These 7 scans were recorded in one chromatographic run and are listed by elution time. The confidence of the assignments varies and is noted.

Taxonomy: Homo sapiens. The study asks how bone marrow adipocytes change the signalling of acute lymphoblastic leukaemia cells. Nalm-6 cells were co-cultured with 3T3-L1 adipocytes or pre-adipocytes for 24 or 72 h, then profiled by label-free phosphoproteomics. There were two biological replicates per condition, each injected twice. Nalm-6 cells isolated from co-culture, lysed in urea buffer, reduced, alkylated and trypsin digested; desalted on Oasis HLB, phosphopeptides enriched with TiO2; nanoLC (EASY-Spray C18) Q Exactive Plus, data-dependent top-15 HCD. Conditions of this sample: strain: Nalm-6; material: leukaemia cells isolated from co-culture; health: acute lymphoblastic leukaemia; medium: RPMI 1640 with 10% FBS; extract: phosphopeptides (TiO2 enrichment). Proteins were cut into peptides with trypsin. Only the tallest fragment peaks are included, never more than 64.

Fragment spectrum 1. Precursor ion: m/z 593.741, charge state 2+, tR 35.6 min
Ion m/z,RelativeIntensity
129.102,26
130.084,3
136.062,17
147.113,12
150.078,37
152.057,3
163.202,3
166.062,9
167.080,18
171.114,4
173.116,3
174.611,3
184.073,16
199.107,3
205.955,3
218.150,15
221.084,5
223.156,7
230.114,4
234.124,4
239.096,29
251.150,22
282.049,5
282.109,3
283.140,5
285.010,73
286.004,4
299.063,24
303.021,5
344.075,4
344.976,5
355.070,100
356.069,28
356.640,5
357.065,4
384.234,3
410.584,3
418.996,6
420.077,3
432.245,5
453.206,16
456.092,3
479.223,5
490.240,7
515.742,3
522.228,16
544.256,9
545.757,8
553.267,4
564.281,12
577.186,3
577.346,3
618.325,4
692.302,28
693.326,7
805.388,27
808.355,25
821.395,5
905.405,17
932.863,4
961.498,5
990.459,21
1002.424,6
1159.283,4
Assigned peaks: none made
Putative IDs: no peptide assigned

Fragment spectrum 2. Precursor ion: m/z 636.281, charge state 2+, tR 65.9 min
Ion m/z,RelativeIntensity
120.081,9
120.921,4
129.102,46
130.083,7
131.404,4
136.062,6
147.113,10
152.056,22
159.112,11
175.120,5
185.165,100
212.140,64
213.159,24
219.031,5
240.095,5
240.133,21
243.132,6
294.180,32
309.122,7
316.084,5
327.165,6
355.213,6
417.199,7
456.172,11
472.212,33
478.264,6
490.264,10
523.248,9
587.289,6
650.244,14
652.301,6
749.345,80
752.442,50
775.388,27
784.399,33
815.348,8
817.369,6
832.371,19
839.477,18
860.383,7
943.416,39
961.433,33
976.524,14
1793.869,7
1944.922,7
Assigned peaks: y1 +K 147.113; y2 +F 294.180; y4 +ND 523.248; y6 +PE 749.345; b2 +VI 213.159; y1-H2O 129.102; a2 185.165; precursor-H3PO4^2 587.289; int. PEND 456.172; imm. F 120.081
Putative IDs:
1) VIET[Phospho]PENDFK 98%
Modified residues: phosphorylation on T4 | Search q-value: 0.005

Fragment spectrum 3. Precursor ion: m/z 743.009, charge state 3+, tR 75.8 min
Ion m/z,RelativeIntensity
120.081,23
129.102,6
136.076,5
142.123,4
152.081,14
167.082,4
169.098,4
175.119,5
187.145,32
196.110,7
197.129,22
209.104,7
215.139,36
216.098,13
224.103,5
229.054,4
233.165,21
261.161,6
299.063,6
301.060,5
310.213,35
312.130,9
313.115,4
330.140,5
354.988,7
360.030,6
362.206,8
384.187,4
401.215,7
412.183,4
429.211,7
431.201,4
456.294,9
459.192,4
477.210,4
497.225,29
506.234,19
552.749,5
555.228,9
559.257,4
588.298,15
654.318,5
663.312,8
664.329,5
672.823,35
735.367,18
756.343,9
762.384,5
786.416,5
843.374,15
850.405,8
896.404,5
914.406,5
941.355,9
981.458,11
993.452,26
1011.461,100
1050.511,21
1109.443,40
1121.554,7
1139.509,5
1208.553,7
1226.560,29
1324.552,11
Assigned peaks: y1 +R 175.119; y8 941.355; y10 +PA 1109.443; y10^2 555.228; y12 +SQ 1324.552; b2 +LT 215.139; y7-H3PO4 756.343; y8-H3PO4 843.374; y9-H3PO4 914.406; y10-H3PO4 1011.461; y10-H3PO4^2 506.234; y11-H3PO4 1139.509; y12-H3PO4 1226.560; y13-H3PO4^2 663.312; b2-H2O 197.129; b3-H2O 310.213; b8-H2O 786.416; a2 187.145; int. PA 169.098; int. SQ 216.098; int. IF-CO 233.165; int. IF 261.161; int. HSS 312.130; int. GNSA 330.140; int. SQPA 384.187; imm. F 120.081
Putative IDs:
1) LTIFGNSAVSQPASSS[Phospho]NHSSR 25%
2) LTIFGNSAVSQPASSSNHS[Phospho]SR 25%
3) LTIFGNSAVSQPASSSNHSS[Phospho]R 20%
4) LTIFGNSAVSQPASS[Phospho]SNHSSR 15%

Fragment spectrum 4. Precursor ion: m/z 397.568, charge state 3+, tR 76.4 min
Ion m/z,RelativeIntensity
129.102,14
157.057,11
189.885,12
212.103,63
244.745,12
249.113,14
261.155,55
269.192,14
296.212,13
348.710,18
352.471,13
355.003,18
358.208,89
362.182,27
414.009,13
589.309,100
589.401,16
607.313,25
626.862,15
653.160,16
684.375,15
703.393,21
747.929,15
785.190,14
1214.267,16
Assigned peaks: y2 +NK 261.155; y3 +P 358.208; b5 607.313; y1-H2O 129.102; b3-H2O 362.182; b5-H2O 589.309; int. PN 212.103
Putative IDs:
1) ELHINLIPNK 80%
2) something unlisted 20%

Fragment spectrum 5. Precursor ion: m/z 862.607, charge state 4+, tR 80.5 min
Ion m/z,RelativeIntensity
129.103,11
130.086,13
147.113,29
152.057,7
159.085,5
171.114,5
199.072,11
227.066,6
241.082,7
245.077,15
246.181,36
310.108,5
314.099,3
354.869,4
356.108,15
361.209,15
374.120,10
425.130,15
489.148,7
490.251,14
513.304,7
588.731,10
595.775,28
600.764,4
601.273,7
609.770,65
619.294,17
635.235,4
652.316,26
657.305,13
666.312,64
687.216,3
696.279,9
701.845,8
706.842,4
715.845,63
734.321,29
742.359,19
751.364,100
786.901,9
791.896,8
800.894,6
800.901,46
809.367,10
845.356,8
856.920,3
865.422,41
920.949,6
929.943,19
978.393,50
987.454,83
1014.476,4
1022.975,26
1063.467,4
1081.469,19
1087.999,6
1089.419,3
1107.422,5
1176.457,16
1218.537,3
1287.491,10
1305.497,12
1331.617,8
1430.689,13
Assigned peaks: none made
Putative IDs: unknown

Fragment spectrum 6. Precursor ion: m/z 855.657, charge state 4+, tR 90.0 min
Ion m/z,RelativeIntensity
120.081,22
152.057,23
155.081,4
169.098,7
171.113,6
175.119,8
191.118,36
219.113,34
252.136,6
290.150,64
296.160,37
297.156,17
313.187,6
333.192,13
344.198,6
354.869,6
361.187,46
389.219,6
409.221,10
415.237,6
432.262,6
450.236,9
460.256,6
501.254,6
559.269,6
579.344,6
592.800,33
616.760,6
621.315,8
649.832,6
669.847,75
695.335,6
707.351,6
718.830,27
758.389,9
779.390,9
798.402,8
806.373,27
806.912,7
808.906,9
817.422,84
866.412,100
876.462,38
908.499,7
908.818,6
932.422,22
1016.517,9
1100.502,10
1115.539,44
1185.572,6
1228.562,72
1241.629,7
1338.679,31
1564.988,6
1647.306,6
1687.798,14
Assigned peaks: none made
Putative IDs: not identified

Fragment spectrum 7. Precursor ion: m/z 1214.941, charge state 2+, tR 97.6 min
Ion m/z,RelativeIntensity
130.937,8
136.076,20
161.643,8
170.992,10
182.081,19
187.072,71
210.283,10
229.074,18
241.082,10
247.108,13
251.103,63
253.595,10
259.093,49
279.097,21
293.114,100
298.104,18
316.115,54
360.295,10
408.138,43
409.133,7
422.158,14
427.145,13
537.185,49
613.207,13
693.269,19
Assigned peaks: y1 +Y 182.081; b2 +DY 279.097; b3 +E 408.138; b4 +E 537.185; b6 +VG 693.269; y2-H2O 293.114; y3-H2O 422.158; a2 251.103; int. EG 187.072; int. EE-H2O 241.082; int. EE 259.093; int. EGE-H2O 298.104; int. EGE 316.115; imm. Y 136.076
Putative IDs:
1) DYEEVGVDS[Phospho]VEGEGEEEGEEY 80%
2) something unlisted 20%